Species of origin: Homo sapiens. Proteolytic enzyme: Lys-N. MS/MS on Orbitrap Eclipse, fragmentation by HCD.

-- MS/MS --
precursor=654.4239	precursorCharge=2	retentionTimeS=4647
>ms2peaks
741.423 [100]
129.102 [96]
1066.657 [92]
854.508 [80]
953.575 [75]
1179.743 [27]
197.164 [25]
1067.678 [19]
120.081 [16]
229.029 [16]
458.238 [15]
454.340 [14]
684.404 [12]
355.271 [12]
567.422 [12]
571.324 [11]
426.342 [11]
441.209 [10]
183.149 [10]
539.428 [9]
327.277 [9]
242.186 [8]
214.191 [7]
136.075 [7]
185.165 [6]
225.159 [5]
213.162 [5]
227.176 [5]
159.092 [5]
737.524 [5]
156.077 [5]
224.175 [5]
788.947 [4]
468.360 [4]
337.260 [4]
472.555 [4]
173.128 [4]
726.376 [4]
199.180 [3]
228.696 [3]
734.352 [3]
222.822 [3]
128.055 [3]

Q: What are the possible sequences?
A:
#1 KIIVLGLLPRGE	99%

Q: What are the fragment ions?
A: 185.165 is internal IV-CO | 199.180 is internal II-CO | 213.162 is internal IV | 214.191 is a2 | 224.175 is b2-H2O | 225.159 is b2-NH3 | 227.176 is internal II | 242.186 is b2 | 327.277 is a3 | 337.260 is b3-H2O | 355.271 is b3 | 426.342 is a4 | 441.209 is y4-NH3 | 454.340 is b4 | 458.238 is y4 | 539.428 is a5 | 567.422 is b5 | 571.324 is y5 | 684.404 is y6 | 737.524 is b7 | 741.423 is y7 | 854.508 is y8 | 953.575 is y9 | 1066.657 is y10 | 1179.743 is y11

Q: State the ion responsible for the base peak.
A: The peak at m/z 741.423 belongs to y7, i.e. the last 7 residues (GLLPRGE), charge 1+.